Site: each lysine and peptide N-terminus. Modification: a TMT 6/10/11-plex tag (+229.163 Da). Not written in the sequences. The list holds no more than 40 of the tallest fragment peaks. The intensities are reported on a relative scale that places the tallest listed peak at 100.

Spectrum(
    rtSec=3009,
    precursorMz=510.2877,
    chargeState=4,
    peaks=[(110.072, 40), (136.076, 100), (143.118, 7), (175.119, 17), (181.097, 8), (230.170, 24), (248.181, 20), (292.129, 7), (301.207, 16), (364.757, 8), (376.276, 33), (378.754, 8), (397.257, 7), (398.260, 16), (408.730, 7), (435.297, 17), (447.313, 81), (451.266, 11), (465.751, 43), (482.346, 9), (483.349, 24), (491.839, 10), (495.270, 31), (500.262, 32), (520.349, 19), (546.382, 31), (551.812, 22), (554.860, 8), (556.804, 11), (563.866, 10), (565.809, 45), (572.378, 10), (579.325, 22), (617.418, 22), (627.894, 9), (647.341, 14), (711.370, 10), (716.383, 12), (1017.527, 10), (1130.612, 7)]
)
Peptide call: RGSNATNSLYQAVAK (high)
PTMs: only the fixed ones; Chemical formula: C82[13C]8H150N24[15N]2O27; Theoretical neutral mass: 2037.1373 Da; Share of listed intensity explained: 57%; Neutral mass: 2037.122 Da; Order not shown by the fragments: R1-T6
Fragment matches: {"136.076": "immonium Y", "230.170": "whole tag", "292.129": "internal-YQ", "376.276": "y1", "408.730": "b6^2", "447.313": "y2", "465.751": "b7^2", "500.262": "b8-18^2", "546.382": "y3", "556.804": "b9-18^2", "565.809": "b9^2", "617.418": "y4", "647.341": "b10^2", "711.370": "b11^2", "1017.527": "b8", "1130.612": "b9"}

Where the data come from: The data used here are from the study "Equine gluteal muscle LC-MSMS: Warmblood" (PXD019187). This one is from Equus caballus. Conditions of this sample: strain: Warmblood; material: gluteus medius muscle; mixed groups: myofibrillar myopathy and control horses in one TMT10 set; extract: RIPA buffer protein extract, tryptic peptides. Digestion: trypsin. Analysis was carried out on Q Exactive HF.